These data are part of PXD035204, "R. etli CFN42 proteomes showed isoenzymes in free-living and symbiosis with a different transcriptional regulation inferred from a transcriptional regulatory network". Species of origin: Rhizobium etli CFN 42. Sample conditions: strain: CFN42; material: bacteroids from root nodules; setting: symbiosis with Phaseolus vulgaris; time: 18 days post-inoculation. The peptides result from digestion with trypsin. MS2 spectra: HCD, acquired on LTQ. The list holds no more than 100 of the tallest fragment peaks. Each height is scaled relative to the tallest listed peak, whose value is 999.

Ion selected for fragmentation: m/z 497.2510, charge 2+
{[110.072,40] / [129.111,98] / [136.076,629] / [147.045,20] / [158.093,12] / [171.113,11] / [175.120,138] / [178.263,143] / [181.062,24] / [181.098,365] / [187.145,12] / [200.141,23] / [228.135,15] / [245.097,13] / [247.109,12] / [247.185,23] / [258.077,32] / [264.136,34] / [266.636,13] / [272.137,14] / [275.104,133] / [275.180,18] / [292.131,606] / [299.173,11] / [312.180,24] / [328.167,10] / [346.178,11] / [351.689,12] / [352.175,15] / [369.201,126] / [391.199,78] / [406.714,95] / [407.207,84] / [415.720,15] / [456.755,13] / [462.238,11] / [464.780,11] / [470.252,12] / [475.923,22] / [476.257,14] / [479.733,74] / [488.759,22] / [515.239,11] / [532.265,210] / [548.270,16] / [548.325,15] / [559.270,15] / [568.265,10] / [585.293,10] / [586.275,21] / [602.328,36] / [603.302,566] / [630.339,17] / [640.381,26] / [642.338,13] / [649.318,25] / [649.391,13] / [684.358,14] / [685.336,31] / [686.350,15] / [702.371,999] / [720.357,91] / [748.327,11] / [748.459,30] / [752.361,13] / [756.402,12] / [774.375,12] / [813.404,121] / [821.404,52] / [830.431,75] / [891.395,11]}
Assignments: imm(H) 110.072, imm(Y) 136.076, y1-17 158.093, internal VA 171.113, y1 175.120, internal QV-28 200.141, internal QV 228.135, a2 264.136, y4^2+ 266.636, b2-17 275.104, b2 292.131, internal QVA 299.173, y2 312.180, y6^2+ 351.689, y3-17 352.175, y3 369.201, b3 391.199, y7-17^2+ 407.207, y7^2+ 415.720, b4 462.238, y4-17 515.239, y4 532.265, y5-17 586.275, y5 603.302, y6 702.371, y7-17 813.404, y7 830.431
Hits:
1. YQVAYGHR	99%
Modifications: none; Elemental formula: C45H64N14O12; Theoretical neutral mass: 992.4828 Da; Precursor error: +4.7 ppm; Intensity explained: 72%; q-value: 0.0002; Organism: Rhizobium etli; Order taken from the database: none